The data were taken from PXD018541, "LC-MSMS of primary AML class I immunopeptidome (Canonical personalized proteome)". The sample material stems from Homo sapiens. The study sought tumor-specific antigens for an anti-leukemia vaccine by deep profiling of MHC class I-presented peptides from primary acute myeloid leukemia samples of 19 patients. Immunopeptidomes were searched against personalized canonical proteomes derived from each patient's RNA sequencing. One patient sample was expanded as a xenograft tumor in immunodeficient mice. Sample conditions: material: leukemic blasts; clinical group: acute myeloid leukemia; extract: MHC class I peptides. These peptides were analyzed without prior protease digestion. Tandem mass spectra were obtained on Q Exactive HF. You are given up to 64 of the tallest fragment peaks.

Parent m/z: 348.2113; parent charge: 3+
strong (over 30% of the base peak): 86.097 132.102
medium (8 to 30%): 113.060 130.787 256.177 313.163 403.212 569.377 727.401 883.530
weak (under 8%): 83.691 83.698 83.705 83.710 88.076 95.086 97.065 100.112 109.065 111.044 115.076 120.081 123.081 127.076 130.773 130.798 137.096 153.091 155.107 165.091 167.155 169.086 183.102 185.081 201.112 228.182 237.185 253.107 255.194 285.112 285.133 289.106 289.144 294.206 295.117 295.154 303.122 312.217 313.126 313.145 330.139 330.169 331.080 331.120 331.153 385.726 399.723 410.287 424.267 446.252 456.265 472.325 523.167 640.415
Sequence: RVM[+15.9949]APRALL
Match confidence: 99%
PTMs: oxidation on M3; Calculated monoisotopic mass: 1041.6117 Da; Precursor error: +0.3 ppm; Bonds covered: 7 of 8; From protein: HLA class I histocompatibility antigen, C alpha chain (HLA-C, P10321); Location: 2-10; Protein's organism: Homo sapiens; Precursor neutral mass: 1041.612 Da
Peak identities:
mz,ion
132.102,y1
472.325,y4
569.377,y5
640.415,y6
256.177,b2
403.212,b3
727.401,b6
399.723,b7^2
456.265,b8^2
120.081,b2-NH3^2
228.182,a2
86.097,imm. L/I